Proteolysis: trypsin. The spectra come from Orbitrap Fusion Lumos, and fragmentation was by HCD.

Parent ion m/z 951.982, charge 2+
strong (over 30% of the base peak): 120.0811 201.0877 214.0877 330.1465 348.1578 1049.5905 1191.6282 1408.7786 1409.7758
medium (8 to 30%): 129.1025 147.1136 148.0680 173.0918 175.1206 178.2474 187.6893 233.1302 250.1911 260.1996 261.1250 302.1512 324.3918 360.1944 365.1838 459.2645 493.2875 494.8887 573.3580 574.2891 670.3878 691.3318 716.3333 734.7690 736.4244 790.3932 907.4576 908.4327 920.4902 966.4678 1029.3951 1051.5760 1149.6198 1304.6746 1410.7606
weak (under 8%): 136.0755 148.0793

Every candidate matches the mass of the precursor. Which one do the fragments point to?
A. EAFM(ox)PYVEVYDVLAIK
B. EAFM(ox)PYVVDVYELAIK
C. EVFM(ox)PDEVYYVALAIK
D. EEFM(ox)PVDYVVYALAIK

The answer is B, EAFM(ox)PYVVDVYELAIK. Counting the matched b and y ions gives 6 for A, 8 for B, 2 for C and 2 for D.

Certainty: 99%
Ions assigned:
  1409.7758 y12 isotope
  1408.7786 y12
  348.1578 b3
  201.0877 b2
  330.1465 b3-H2O
  120.0811 imm(F)
  1049.5905 y9
  360.1944 int(PYV)
  574.2891 int(PYVVD)
  736.4244 y6
  459.2645 int(PYVV)
  129.1025 y1-H2O
  260.1996 y2
  173.0918 a2
  147.1136 y1
  573.3580 y5
  136.0755 imm(Y)